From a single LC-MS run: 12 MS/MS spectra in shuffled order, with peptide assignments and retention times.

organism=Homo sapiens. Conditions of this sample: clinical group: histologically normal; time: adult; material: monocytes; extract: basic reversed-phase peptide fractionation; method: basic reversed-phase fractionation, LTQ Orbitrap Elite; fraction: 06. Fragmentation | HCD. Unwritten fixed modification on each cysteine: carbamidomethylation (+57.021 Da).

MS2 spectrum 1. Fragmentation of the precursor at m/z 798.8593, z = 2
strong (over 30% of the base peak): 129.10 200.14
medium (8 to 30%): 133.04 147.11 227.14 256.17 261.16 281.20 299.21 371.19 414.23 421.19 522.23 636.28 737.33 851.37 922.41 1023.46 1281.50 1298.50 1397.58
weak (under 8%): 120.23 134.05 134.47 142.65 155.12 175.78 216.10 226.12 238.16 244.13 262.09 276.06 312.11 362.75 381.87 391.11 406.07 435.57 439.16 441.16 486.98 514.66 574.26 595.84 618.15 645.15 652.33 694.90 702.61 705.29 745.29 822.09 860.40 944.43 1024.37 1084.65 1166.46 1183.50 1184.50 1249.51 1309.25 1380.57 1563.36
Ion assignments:
  147.11 y1 +K
  261.16 y2 +N
  421.19 y3 +C
  522.23 y4 +T
  636.28 y5 +N
  737.33 y6 +T
  851.37 y7 +N
  922.41 y8 +A
  1023.46 y9 +T
  1183.50 y10 +C
  1298.50 y11 +D
  1397.58 y12 +V
  200.14 b2 +AK
  299.21 b3 +V
  414.23 b4 +D
  574.26 b5 +C
  860.40 b8 +TAN
  129.10 y1-H2O
  244.13 y2-NH3
  1166.46 y10-NH3
  1281.50 y11-NH3
  1380.57 y12-NH3
  281.20 b3-H2O
  944.43 b9-NH3
  216.10 internal NT
  262.09 internal CT
  276.06 internal DC
  133.04 imm. C(cam)
  1184.50 y10 iso1
Proposed sequence: AKVDCTANTNTCNK
ID confidence: 99%
Eluted at 10.2 min

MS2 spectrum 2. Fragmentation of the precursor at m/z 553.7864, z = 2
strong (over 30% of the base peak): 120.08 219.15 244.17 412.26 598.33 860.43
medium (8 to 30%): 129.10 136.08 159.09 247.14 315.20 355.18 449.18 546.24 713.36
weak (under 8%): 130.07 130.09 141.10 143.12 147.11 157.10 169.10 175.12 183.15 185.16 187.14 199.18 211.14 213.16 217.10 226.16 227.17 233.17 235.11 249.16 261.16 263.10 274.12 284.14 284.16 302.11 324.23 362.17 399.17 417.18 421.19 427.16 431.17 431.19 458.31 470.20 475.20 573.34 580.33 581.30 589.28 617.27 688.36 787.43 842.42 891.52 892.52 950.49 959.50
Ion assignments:
  147.11 y1 +K
  244.17 y2 +P
  315.20 y3 +A
  412.26 y4 +P
  598.33 y5 +W
  713.36 y6 +D
  860.43 y7 +F
  959.50 y8 +V
  247.14 b2 +FV
  129.10 y1-H2O
  130.09 y1-NH3
  226.16 y2-H2O
  581.30 y5-NH3
  842.42 y7-H2O
  219.15 a2
  141.10 internal PA-CO
  169.10 internal PA
  235.11 internal FD-CO
  263.10 internal FD
  274.12 internal DW-CO
  284.14 internal WP
  302.11 internal DW
  355.18 internal WPA
  362.17 internal VFD
  399.17 internal DWP
  449.18 internal FDW
  470.20 internal DWPA
  546.24 internal FDWP
  120.08 imm. F
  159.09 imm. W
Proposed sequence: FVFDWPAPK
ID confidence: 99%
Eluted at 59.1 min

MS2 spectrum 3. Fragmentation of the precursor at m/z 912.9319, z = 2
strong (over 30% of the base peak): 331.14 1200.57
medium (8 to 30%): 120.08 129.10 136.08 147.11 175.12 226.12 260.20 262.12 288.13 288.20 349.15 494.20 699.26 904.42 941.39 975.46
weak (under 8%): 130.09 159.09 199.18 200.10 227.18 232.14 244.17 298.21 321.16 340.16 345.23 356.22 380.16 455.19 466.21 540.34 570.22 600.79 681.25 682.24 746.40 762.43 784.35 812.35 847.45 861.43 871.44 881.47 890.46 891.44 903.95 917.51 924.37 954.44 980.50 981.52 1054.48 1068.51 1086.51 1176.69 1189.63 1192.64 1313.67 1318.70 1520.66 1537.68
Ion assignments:
  147.11 y1 +K
  260.20 y2 +L
  746.40 y6
  861.43 y7 +D
  975.46 y8 +N
  1200.57 y10 +PQ
  600.79 y10²⁺
  1313.67 y11 +L
  262.12 b2 +(+43.01)-AF
  349.15 b3 +S
  129.10 y1-H2O
  130.09 y1-NH3
  331.14 b3-H2O
  494.20 b4-H2O
  321.16 a3
  904.42 prec-NH3²⁺
  226.12 internal PQ
  340.16 internal PQN
  356.22 internal LEL
  455.19 internal PQND
  570.22 internal PQNDD
  699.26 internal PQNDDE
  120.08 imm. F
  136.08 imm. Y
Proposed sequence: (+43.01)-AFSYLPQNDDELELK
ID confidence: 90%
Eluted at 65.7 min

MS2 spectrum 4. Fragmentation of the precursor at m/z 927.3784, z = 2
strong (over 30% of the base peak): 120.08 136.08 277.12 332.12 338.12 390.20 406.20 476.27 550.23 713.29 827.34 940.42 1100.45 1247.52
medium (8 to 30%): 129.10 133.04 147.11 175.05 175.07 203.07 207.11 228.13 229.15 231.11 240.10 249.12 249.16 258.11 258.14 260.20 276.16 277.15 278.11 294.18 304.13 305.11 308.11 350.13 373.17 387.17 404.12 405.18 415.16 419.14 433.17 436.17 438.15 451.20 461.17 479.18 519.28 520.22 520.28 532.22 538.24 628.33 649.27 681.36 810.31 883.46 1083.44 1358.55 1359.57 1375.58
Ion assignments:
  147.11 y1 +K
  276.16 y2 +E
  390.20 y3 +N
  550.23 y4 +C
  713.29 y5 +Y
  827.34 y6 +N
  940.42 y7 +I
  1100.45 y8 +C
  1247.52 y9 +F
  1375.58 y10 +Q
  203.07 b2 +N(+0.98)S
  350.13 b3 +F
  479.18 b4 +E
  129.10 y1-H2O
  258.14 y2-H2O
  373.17 y3-NH3
  532.22 y4-H2O
  810.31 y6-NH3
  1358.55 y10-NH3
  332.12 b3-H2O
  461.17 b4-H2O
  175.07 a2
  228.13 internal IN
  240.10 internal EQ-H2O
  249.12 internal FE-CO
  258.11 internal EQ
  277.12 internal FE
  278.11 internal NY
  308.11 internal FC
  387.17 internal FEQ-H2O
  404.12 internal CNE
  405.18 internal FEQ
  436.17 internal QFC
  438.15 internal NYC
  120.08 imm. F
  133.04 imm. C(cam)
  136.08 imm. Y
Proposed sequence: N(+0.98)SFEQFCINYCNEK
ID confidence: 99%
Eluted at 52.9 min

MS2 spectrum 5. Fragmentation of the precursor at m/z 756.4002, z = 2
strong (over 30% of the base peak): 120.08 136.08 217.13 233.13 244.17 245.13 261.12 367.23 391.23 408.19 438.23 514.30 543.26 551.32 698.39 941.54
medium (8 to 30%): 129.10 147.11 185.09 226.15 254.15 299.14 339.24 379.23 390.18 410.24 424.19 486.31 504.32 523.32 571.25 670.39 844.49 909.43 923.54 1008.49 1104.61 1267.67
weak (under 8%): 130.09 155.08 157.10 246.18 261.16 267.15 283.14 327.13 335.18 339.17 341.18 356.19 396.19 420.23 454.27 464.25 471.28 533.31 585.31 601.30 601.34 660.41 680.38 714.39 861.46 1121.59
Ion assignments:
  147.11 y1 +K
  244.17 y2 +P
  391.23 y3 +F
  504.32 y4 +L
  660.41 y6 +GV
  379.23 y7²⁺ +P
  844.49 y8 +S
  941.54 y9 +P
  471.28 y9²⁺
  1104.61 y10 +Y
  1267.67 y11 +Y
  245.13 b2 +FP
  408.19 b3 +Y
  571.25 b4 +Y
  129.10 y1-H2O
  130.09 y1-NH3
  226.15 y2-H2O
  486.31 y4-H2O
  390.18 b3-H2O
  217.13 a2
  543.26 a4
  155.08 internal PG
  157.10 internal GV
  185.09 internal PS
  233.13 internal PY-CO
  254.15 internal PGV
  261.12 internal PY
  261.16 internal LF
  299.14 internal YY-CO
  327.13 internal YY
  339.17 internal PSPG
  341.18 internal SPGV
  367.23 internal PGVL
  424.19 internal PYY
  438.23 internal PSPGV
  514.30 internal PGVLF
  551.32 internal PSPGVL
  120.08 imm. F
  136.08 imm. Y
Proposed sequence: FPYYPSPGVLFPK
ID confidence: 99%
Eluted at 62.5 min

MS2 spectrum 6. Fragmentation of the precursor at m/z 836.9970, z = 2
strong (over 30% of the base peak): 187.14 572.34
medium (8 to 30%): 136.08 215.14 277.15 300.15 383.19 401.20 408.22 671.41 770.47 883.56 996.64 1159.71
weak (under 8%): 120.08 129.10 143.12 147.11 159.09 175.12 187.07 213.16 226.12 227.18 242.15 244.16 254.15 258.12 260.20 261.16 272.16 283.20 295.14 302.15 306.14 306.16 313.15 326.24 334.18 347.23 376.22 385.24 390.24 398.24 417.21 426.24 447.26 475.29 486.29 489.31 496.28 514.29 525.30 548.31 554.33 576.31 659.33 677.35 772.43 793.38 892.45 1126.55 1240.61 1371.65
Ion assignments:
  147.11 y1 +K
  260.20 y2 +I
  347.23 y3 +S
  475.29 y5 +GA
  572.34 y6 +P
  671.41 y7 +V
  770.47 y8 +V
  883.56 y9 +L
  996.64 y10 +L
  1159.71 y11 +Y
  215.14 b2 +TL
  401.20 b4 +EG
  514.29 b5 +L
  677.35 b6 +Y
  129.10 y1-H2O
  554.33 y6-H2O
  383.19 b4-H2O
  496.28 b5-H2O
  659.33 b6-H2O
  772.43 b7-H2O
  187.14 a2
  486.29 a5
  187.07 internal EG
  213.16 internal LV
  226.12 internal PGA
  227.18 internal LL
  254.15 internal VPG
  272.16 internal ASI
  277.15 internal LY
  300.15 internal LEG
  313.15 internal PGAS
  326.24 internal LLV
  334.18 internal GLY
  390.24 internal LYL
  426.24 internal PGASI
  447.26 internal GLYL
  489.31 internal YLLV
  136.08 imm. Y
Proposed sequence: TLEGLYLLVVPGASIK
ID confidence: 95%
Eluted at 72.5 min

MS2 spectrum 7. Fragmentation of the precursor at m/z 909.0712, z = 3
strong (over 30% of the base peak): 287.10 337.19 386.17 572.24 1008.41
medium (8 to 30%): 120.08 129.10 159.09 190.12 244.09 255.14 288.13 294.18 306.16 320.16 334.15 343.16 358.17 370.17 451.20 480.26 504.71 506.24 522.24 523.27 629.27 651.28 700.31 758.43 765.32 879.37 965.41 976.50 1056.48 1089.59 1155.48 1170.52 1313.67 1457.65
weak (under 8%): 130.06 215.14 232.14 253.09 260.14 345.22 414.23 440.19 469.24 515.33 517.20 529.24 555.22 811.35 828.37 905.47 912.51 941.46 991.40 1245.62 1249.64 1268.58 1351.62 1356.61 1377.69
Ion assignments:
  255.14 y2 +HV
  370.17 y3 +D
  469.24 y4 +V
  629.27 y5 +C
  700.31 y6 +A
  828.37 y7 +Q
  941.46 y8 +I
  1056.48 y9 +D
  1170.52 y10 +N
  1356.61 y11 +W
  1457.65 y12 +T
  451.20 b4
  522.24 b5 +A
  651.28 b6 +E
  765.32 b7 +N
  879.37 b8 +N
  440.19 b8²⁺
  1008.41 b9 +E
  504.71 b9²⁺
  1155.48 b10 +F
  1268.58 b11 +I
  811.35 y7-NH3
  991.40 b9-NH3
  343.16 internal NDI
  517.20 internal TWND
  529.24 internal WNDI
  120.08 imm. F
  159.09 imm. W
Proposed sequence: (+43.01)-AQAHAENNEFITWNDIQACVDHV
ID confidence: 99%
Eluted at 68.1 min

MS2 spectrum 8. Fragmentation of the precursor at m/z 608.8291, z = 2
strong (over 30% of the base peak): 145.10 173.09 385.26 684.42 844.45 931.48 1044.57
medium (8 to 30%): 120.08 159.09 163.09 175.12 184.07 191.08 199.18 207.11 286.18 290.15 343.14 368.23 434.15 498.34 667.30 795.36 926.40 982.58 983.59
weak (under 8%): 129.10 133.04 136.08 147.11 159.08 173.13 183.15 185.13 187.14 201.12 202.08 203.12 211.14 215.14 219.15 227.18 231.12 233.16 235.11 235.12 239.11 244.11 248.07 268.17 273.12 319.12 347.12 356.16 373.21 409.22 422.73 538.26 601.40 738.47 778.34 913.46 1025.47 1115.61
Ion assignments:
  175.12 y1 +R
  385.26 y3 +PL
  498.34 y4 +L
  684.42 y5 +W
  844.45 y6 +C
  422.73 y6²⁺
  931.48 y7 +S
  1044.57 y8 +L
  1115.61 y9 +A
  173.09 b2 +TA
  286.18 b3 +L
  373.21 b4 +S
  368.23 y3-NH3
  913.46 y7-H2O
  268.17 b3-H2O
  145.10 a2
  173.13 internal LS-CO
  183.15 internal LP-CO
  185.13 internal AL
  201.12 internal LS
  211.14 internal LP
  248.07 internal SC
  319.12 internal CW-CO
  347.12 internal CW
  434.15 internal SCW
  133.04 imm. C(cam)
  159.09 imm. W
Proposed sequence: TALSCWLPLR
ID confidence: 99%
Eluted at 60.6 min

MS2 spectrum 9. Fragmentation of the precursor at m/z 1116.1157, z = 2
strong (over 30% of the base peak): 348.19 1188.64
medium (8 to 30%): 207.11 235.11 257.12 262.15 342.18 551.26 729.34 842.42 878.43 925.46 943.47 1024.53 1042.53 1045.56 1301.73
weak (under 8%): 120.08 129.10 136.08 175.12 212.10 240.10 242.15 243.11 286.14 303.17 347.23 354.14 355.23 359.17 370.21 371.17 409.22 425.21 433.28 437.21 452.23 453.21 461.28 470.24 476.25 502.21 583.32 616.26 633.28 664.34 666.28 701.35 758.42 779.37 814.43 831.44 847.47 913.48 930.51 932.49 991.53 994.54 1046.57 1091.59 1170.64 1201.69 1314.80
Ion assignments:
  347.23 y3 +TVK
  847.47 y7
  994.54 y8 +F
  1091.59 y9 +P
  1188.64 y10 +P
  1301.73 y11 +I
  235.11 b2 +AY
  348.19 b3 +L
  461.28 b4 +I
  831.44 b7 +QQN
  930.51 b8 +V
  129.10 y1-H2O
  1170.64 y10-H2O
  913.48 b8-NH3
  207.11 a2
  433.28 a4
  242.15 internal IQ
  243.11 internal QN
  257.12 internal QQ
  342.18 internal QNV
  355.23 internal LIQ
  370.21 internal IQQ
  371.17 internal QQN
  470.24 internal QQNV
  502.21 internal PPFC
  616.26 internal PPFCN
  729.34 internal PPFCNL
  120.08 imm. F
  136.08 imm. Y
Proposed sequence: AYLIQQNVIPPFCNLLTVK
ID confidence: 99%
Eluted at 72.3 min

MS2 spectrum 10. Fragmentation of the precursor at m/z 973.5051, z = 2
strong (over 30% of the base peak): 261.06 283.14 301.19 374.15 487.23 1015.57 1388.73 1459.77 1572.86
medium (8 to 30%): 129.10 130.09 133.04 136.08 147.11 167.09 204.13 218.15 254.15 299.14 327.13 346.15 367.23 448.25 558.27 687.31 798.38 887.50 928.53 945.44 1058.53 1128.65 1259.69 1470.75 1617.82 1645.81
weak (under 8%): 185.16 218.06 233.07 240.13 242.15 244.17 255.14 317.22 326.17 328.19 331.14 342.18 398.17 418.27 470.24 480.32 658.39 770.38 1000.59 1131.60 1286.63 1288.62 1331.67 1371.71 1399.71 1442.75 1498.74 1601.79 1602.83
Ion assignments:
  147.11 y1 +K
  204.13 y2 +G
  301.19 y3 +P
  448.25 y4 +F
  658.39 y6 +PI
  928.53 y8 +NR
  1015.57 y9 +S
  1128.65 y10 +L
  1259.69 y11 +M
  1388.73 y12 +E
  1459.77 y13 +A
  1572.86 y14 +L
  261.06 b2 +(+43.01)-GC
  374.15 b3 +I
  487.23 b4 +L
  558.27 b5 +A
  687.31 b6 +E
  1288.62 b11
  1498.74 b13 +PI
  1645.81 b14 +F
  129.10 y1-H2O
  130.09 y1-NH3
  1371.71 y12-NH3
  1442.75 y13-NH3
  233.07 a2
  346.15 a3
  1470.75 a13
  1617.82 a14
  133.04 imm. C(cam)
Proposed sequence: (+43.01)-GCILAEMLSNRPIFPGK
ID confidence: 99%
Eluted at 74.1 min

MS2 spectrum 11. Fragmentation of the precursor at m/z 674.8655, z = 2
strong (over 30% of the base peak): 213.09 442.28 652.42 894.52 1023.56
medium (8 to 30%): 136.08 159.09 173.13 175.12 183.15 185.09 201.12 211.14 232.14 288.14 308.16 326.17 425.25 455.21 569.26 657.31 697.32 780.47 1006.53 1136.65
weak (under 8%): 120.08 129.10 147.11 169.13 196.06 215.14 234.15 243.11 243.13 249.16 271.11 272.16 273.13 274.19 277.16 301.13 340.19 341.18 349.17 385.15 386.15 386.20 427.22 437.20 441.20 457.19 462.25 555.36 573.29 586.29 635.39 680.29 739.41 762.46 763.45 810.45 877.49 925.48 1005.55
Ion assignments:
  175.12 y1 +R
  232.14 y2 +G
  442.28 y4 +PL
  555.36 y5 +L
  652.42 y6 +P
  780.47 y7 +Q
  894.52 y8 +N
  1023.56 y9 +E
  1136.65 y10 +L
  213.09 b2 +DP
  326.17 b3 +L
  455.21 b4 +E
  569.26 b5 +N
  697.32 b6 +Q
  425.25 y4-NH3
  635.39 y6-NH3
  763.45 y7-NH3
  877.49 y8-NH3
  1005.55 y9-H2O
  1006.53 y9-NH3
  308.16 b3-H2O
  437.20 b4-H2O
  680.29 b6-NH3
  185.09 a2
  427.22 a4
  183.15 internal PL-CO
  211.14 internal PL
  215.14 internal LE-CO
  243.11 internal NQ
  243.13 internal LE
  340.19 internal PLE
Proposed sequence: DPLENQPLPLGR
ID confidence: 99%
Eluted at 41.4 min

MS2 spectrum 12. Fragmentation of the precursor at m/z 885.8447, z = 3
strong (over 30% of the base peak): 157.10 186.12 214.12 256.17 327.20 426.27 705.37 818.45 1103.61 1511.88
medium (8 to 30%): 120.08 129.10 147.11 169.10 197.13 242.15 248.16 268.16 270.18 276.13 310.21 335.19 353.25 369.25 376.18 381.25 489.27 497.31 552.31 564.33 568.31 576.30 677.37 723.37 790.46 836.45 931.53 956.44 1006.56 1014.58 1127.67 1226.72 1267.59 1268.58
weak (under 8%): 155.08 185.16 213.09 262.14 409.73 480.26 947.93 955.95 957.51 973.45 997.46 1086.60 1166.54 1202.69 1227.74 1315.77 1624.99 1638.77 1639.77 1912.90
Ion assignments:
  147.11 y1 +K
  262.14 y2 +D
  376.18 y3 +N
  489.27 y4 +L
  576.30 y5 +S
  723.37 y6 +F
  836.45 y7 +I
  1006.56 y9 +GI
  1103.61 y10 +P
  1202.69 y11 +V
  1315.77 y12 +L
  1511.88 y14 +PV
  214.12 b2 +NV
  327.20 b3 +L
  552.31 b6 +PGA
  129.10 y1-H2O
  818.45 y7-H2O
  409.73 y7-H2O²⁺
  931.53 y8-H2O
  1086.60 y10-NH3
  186.12 a2
  155.08 internal PG
  197.13 internal PV
  242.15 internal GAL
  268.16 internal LPG
  310.21 internal VLP
  381.25 internal PGII
  480.26 internal LTQH
  568.31 internal PGALTQ
  120.08 imm. F
Proposed sequence: NVLPGALTQHIPVLVPGIIFSLNDK
ID confidence: 99%
Eluted at 76.7 min